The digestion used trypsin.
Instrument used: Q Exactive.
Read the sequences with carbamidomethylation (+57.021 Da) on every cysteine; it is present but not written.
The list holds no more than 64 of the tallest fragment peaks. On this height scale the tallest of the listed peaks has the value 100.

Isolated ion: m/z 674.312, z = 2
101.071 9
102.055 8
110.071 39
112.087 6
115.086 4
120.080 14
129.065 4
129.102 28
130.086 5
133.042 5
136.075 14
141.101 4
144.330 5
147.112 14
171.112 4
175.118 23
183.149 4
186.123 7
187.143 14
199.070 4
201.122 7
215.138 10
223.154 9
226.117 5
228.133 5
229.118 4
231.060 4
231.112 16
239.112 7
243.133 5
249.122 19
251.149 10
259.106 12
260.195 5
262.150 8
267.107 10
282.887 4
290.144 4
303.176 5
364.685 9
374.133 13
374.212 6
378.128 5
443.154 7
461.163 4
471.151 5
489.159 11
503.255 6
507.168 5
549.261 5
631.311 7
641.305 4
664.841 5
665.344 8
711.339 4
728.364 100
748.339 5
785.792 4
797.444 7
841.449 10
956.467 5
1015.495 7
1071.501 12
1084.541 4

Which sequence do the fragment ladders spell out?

Since the precursor at m/z 674.312 has charge 2+, its neutral mass is 1346.609 Da.

y ions, from the C-terminus, starting at water plus a proton (19.018):
y1 175.118: +156.100 = R
y2 303.176: +128.058 = Q
y3 374.212: +71.036 = A
y4 503.255: +129.043 = E
y5 631.311: +128.056 = Q
y6 728.364: +97.053 = P
y7 841.449: +113.085 = L/I
y8 956.467: +115.018 = D
y9 1071.501: +115.034 = D
Gap from the last y ion to MH+: 276.12 = maybe E + F; order not shown

From these steps alone: (276.12 Da)DDLPQEAQR. Mass does not tell L from I, so L stands for either.

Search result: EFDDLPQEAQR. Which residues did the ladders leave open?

- EF: calculated 276.111, observed 276.12
The peptide's calculated mass is 1346.610 Da.

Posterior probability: 0.99
Peak identities:
101.071	imm(Q)
102.055	a1
112.087	imm(R-NH3)
120.080	imm(F)
175.118	y1
201.122	DL-CO internal
226.117	PQ internal
229.118	DL internal
231.060	DD internal
249.122	a2
259.106	b2-H2O
303.176	y2
364.685	y6++
374.133	b3-H2O
374.212	y3
378.128	FDD internal
489.159	b4-H2O
503.255	y4
507.168	b4
631.311	y5
711.339	y6-NH3
728.364	y6
841.449	y7
956.467	y8
1071.501	y9